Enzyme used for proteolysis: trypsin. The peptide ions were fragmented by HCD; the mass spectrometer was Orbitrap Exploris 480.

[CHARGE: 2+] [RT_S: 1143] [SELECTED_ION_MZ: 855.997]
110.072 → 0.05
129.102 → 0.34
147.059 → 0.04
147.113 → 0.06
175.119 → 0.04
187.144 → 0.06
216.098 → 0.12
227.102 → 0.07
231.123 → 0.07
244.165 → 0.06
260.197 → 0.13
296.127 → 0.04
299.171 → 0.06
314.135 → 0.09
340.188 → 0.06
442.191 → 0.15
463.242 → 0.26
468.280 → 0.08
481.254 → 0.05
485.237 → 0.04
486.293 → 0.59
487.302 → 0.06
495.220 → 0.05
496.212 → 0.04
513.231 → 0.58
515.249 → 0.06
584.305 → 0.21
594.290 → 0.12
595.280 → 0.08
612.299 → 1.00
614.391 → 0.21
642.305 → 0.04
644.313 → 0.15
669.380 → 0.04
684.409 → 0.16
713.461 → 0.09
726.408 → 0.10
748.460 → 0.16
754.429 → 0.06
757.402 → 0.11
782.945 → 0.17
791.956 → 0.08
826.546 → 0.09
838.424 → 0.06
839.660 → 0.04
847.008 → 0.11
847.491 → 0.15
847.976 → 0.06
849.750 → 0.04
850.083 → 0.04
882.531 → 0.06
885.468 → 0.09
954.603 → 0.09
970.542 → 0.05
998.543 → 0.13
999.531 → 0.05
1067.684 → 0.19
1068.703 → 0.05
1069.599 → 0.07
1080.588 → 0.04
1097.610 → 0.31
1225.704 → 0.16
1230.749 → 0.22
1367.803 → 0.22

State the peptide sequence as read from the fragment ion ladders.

The 2+ precursor ion, m/z 855.997, has neutral mass 1709.979 Da.

We read the y series from the C-terminus, starting from water plus a proton (19.018):
y1 147.113: +128.095 = K
y2 260.197: +113.084 = L/I
y4 486.293: +226.096 = possibly E + P
y5 614.391: +128.098 = K
y6 713.461: +99.070 = V
y7 826.546: +113.085 = L/I
y8 954.603: +128.057 = Q
y9 1067.684: +113.081 = L/I
y10 1230.749: +163.065 = Y
y11 1367.803: +137.054 = H
Final y -> MH+: 343.18 = a gap of unknown composition

b ladder, read from the N-terminal end, beginning with a proton (1.007):
b2 216.098: +215.091 = possibly N + T, or Q + S
b4 481.254: +265.156 = possibly H + K
b5 644.313: +163.059 = Y
b6 757.402: +113.089 = L/I
b7 885.468: +128.066 = Q
b8 998.543: +113.075 = L/I
b9 1097.610: +99.067 = V
b10 1225.704: +128.094 = K

Across the two ladders, b 216.098 to the complement of y 1367.803: 128.09 = K

These singly charged ions give only part of the sequence: <215.091>KHYLQLVK<226.096>LK. L = Leu or Ile.

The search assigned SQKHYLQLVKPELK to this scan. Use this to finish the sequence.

215.091 Da is SQ, whose residues add up to 215.091.
226.096 Da is PE, whose residues add up to 226.095.
Whole peptide: calculated 1709.983 Da, measured 1709.979.

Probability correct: 99%
Peak annotations:
- 110.072: imm(H)
- 129.102: y1-18
- 147.113: y1
- 216.098: b2
- 227.102: internal PE
- 260.197: y2
- 340.188: internal PEL
- 463.242: b4-18
- 468.280: y4-18
- 481.254: b4
- 486.293: y4
- 614.391: y5
- 644.313: b5
- 684.409: y11^2+
- 713.461: y6
- 726.408: b12^2+
- 748.460: y12^2+
- 757.402: b6
- 782.945: b13^2+
- 826.546: y7
- 847.008: precursor-18^2+
- 847.491: precursor-17^2+
- 885.468: b7
- 954.603: y8
- 998.543: b8
- 1067.684: y9
- 1080.588: b9-17
- 1097.610: b9
- 1225.704: b10
- 1230.749: y10
- 1367.803: y11